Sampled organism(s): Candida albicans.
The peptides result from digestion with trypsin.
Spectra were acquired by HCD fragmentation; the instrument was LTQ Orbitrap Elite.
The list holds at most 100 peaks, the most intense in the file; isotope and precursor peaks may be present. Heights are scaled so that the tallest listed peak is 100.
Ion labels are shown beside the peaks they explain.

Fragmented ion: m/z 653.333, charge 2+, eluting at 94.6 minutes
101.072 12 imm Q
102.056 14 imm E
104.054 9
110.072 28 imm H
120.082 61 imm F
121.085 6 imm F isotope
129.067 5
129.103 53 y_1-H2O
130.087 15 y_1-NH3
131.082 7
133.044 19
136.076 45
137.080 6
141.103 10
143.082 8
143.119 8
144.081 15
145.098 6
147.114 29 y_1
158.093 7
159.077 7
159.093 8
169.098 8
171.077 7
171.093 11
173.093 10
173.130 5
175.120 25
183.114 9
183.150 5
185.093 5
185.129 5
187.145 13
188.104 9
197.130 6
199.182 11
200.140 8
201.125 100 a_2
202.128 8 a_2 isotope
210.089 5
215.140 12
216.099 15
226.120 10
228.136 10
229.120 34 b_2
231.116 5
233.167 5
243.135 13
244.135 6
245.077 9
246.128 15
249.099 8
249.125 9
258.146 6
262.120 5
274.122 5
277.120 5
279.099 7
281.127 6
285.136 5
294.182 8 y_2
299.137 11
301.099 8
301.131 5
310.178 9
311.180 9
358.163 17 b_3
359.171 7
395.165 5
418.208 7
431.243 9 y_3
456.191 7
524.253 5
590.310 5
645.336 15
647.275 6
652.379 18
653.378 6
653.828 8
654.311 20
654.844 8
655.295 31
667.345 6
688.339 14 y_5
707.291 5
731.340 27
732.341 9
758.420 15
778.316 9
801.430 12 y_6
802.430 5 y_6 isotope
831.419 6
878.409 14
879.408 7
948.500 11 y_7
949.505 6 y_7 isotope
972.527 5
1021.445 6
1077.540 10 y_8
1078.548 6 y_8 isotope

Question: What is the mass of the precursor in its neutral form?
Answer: 1304.651 Da, calculated as (m/z − 1.00728) × 2.

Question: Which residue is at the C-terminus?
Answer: Lysine (K)

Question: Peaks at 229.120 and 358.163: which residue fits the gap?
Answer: The gap comes to 129.043. The residue that fits is glutamate (E), residue mass 129.043.

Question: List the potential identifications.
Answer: DIEFIEQHFK
Match probability: 99%
Other contenders: none

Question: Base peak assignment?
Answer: The ion a_2 gives the peak at m/z 201.125; it corresponds to the first 2 residues (DI), charge 1+, minus CO.